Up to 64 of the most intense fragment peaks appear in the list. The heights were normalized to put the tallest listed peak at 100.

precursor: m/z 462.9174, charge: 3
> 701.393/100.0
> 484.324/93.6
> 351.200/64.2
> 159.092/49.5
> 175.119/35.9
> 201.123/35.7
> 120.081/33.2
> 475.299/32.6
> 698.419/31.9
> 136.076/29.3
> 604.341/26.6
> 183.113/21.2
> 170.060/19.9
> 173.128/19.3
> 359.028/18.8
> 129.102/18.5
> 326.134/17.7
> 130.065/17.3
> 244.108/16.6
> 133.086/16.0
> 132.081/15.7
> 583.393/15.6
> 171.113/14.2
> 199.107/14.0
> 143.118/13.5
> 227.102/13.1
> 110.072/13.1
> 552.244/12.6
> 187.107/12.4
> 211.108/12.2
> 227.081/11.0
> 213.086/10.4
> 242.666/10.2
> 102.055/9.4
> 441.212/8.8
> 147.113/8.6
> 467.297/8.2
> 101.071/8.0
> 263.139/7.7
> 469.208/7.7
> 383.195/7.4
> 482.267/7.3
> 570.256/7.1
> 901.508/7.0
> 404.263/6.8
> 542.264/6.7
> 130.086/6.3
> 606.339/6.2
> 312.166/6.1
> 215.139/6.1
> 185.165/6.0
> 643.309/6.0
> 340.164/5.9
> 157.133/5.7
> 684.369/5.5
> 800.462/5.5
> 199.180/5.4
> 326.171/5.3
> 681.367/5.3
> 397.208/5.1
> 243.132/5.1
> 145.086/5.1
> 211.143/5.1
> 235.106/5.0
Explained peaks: 175.119 [y1], 404.263 [y3], 475.299 [y4], 604.341 [y5], 701.393 [y6], 351.200 [y6 2+], 800.462 [y7], 901.508 [y8], 244.108 [b2], 684.369 [y6-NH3], 326.171 [int(VPE)], 397.208 [int(VPEA)], 102.055 [immonium E], 159.092 [immonium W]
Proposed peptides: {"WGLETVPEATKR": "firm, 99%"}
Mods: none
Elemental formula: C62H99N17O19
Share of listed intensity explained: 35%
Bond coverage: 8 of 11
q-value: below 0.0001
Source protein: Protein panoramix (Panx, Q9W2H9)
Position in protein: 397-408
Taxon: Drosophila melanogaster
Order taken from the database: W1-G2, L3-E4, T10-K11

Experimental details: The sample was prepared from Drosophila melanogaster. Proteins were subjected to digestion with trypsin. Data were collected with HCD fragmentation on Q Exactive.